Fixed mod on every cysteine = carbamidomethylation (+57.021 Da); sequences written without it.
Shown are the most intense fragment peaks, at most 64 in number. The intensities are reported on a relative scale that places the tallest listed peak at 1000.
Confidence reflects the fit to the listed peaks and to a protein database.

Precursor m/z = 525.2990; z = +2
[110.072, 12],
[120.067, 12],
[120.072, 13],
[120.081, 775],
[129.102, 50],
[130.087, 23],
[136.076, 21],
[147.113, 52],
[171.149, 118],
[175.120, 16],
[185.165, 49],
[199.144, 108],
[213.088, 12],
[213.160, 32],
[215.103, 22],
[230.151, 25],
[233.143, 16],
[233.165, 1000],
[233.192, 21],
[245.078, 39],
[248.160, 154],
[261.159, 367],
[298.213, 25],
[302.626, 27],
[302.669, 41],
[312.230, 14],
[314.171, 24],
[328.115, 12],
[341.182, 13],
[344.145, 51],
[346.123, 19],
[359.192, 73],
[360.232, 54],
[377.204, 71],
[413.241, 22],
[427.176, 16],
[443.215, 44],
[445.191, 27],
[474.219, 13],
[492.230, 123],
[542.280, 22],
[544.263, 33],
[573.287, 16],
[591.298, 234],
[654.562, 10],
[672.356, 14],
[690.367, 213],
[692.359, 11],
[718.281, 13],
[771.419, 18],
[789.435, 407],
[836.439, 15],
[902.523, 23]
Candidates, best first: {"FIVVVDETK": "99%"}
Chemical formula: C49H80N10O15
Monoisotopic mass: 1048.5805 Da
Precursor error: +2.8 ppm
Explained intensity: 93%
Backbone bonds with an ion: 8 of 8
Species: Brachypodium distachyon
Stretches of unproven order: none
Fragment ions:
* 233.165 = a2
* 120.081 = F immonium
* 789.435 = y7
* 261.159 = b2
* 591.298 = y5
* 690.367 = y6
* 248.160 = y2
* 492.230 = y4
* 171.149 = int(VV-CO)
* 199.144 = int(VV)
* 359.192 = y3-H2O
* 377.204 = y3
* 360.232 = b3
* 147.113 = y1
* 344.145 = int(VDE)
* 129.102 = y1-H2O
* 185.165 = int(IV-CO)
* 443.215 = int(VVDE)
* 245.078 = int(DE)
* 213.160 = int(IV)
* 445.191 = int(VDET)
* 230.151 = y2-H2O
* 298.213 = int(VVV)
* 314.171 = int(VVD)
* 902.523 = y8
* 130.087 = y1-NH3
* 215.103 = int(VD)
* 413.241 = int(VVVD)
* 346.123 = int(DET)
* 771.419 = y7-H2O
* 573.287 = y5-H2O
* 312.230 = int(IVV)
* 672.356 = y6-H2O
* 474.219 = y4-H2O
* 328.115 = int(DET-H2O)

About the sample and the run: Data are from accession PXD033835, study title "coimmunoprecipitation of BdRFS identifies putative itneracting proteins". Material from Brachypodium distachyon was analysed. Sample conditions: material: leaf; health: healthy; extract: co-immunoprecipitation eluate, in-gel trypsin digest. Digestion was done with trypsin. These are HCD spectra acquired on Q Exactive HF.